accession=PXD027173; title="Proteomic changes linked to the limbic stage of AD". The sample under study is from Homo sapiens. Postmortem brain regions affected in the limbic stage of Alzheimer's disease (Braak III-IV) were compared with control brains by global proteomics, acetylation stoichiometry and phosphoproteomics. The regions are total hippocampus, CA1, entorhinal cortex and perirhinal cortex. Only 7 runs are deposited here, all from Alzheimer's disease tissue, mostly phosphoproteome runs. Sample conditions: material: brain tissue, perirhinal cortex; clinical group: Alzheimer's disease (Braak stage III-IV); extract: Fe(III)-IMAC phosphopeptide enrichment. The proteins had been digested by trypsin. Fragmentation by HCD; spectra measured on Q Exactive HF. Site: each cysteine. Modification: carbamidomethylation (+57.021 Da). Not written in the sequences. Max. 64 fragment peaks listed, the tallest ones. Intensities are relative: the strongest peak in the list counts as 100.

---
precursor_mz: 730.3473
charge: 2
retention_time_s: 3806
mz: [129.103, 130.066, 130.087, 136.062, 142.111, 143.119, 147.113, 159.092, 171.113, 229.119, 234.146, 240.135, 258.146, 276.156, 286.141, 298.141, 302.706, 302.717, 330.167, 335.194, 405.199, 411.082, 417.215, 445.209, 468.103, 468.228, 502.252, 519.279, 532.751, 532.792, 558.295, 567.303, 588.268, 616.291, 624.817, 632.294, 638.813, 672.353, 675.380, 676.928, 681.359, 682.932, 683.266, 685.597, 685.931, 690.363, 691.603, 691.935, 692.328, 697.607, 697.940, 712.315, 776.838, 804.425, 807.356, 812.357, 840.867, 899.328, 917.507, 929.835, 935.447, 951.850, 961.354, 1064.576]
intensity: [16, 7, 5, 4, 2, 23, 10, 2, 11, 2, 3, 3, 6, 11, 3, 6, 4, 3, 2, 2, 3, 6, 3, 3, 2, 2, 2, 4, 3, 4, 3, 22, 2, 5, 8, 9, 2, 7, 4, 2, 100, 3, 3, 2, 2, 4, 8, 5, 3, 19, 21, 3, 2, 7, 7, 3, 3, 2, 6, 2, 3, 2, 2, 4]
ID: LDS(ph)FLERPSTSK - near certain
PTMs: phosphorylation on S3 | Theoretical neutral mass: 1458.6756 Da | Precursor error: +3.1 ppm | Intensity explained: 51% | Bonds covered: 9 of 11 | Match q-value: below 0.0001 | Protein match: Kinesin-like protein KIF3C (KIF3C, O14782) | Position in protein: 745-756 | Precursor neutral mass: 1458.680 Da
Ions assigned: 129.103 is y(1)-H2O+, 130.087 is y(1)-NH3+, 147.113 is y(1)+, 229.119 is b(2)+, 234.146 is y(2)+, 286.141 is internal PST, 298.141 is b(3)-H3PO4+, 335.194 is y(3)+, 405.199 is y(4)-NH3+, 445.209 is b(4)-H3PO4+, 502.252 is y(5)-NH3+, 519.279 is y(5)+, 532.792 is y(9)++, 558.295 is b(5)-H3PO4+, 567.303 is y(10)-H3PO4++, 616.291 is y(10)++, 624.817 is y(11)-H3PO4++, 675.380 is y(6)+, 681.359 is precursor-H3PO4++, 804.425 is y(7)+, 917.507 is y(8)+, 1064.576 is y(9)+